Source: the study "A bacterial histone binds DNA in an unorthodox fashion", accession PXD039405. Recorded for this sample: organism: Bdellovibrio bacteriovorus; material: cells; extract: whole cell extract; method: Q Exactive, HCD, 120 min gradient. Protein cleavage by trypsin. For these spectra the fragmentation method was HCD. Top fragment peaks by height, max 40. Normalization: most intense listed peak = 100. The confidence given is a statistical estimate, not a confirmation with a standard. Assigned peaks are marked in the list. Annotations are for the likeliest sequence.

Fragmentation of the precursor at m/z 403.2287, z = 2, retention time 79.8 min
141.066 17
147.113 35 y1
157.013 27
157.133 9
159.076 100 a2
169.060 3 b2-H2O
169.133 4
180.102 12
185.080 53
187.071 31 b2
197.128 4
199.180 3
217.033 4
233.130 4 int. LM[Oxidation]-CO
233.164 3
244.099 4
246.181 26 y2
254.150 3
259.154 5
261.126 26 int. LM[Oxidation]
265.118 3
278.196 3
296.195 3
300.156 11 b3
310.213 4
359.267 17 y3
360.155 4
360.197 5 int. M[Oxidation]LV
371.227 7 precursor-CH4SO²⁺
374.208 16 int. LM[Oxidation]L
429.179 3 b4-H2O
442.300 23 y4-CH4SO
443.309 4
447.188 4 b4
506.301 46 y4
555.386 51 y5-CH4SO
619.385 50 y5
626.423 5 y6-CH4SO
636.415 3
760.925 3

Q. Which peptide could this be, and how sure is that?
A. DALM[Oxidation]LVK [99%]